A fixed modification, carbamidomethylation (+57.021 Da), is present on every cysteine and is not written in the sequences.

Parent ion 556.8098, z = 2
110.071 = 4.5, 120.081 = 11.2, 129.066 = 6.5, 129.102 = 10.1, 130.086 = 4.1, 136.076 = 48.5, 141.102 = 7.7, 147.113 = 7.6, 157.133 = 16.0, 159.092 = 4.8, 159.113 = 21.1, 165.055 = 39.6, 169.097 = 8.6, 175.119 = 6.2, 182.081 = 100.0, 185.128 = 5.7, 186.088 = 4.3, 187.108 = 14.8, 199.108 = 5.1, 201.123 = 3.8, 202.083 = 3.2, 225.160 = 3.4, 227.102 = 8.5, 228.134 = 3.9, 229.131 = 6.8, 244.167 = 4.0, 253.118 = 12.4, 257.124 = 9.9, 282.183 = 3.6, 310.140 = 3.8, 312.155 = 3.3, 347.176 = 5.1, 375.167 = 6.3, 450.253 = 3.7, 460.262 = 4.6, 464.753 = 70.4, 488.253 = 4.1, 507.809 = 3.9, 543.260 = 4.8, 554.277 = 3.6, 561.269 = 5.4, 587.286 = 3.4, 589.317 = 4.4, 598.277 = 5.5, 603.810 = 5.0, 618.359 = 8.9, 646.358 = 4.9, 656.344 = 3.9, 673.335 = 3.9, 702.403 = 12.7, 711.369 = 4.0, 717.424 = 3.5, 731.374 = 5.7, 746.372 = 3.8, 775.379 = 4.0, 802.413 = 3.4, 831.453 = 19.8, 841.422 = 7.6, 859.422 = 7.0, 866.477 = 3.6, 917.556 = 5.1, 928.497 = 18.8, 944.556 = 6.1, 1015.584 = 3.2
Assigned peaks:
y1-H2O: 129.102
y1-NH3: 130.086
y1: 147.113
a2: 157.133
b2: 185.128
y2-NH3: 201.123
b3: 282.183
y8²⁺: 464.753
y5: 589.317
y6: 702.403
y7: 831.453
y8: 928.497
Match: ALPEIEEIAK
Assignment confidence: fairly confident, 90%
Modified residues: none; Formula: C50H85N11O17; Matched intensity: 27%; Backbone bonds with an ion: 5 of 9; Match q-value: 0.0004; Observed mass: 1111.605 Da; Order taken from the database: A1-L2, E6-A9

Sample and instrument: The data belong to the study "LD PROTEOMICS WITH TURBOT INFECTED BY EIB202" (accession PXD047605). Sample origin: Scophthalmus maximus. Recorded for this sample: material: liver lipid droplets; time: 48 hours post-injection; treatment: PBS injection (control). Peptides were produced with trypsin as the protease. The spectra come from Q Exactive HF, and fragmentation was by HCD.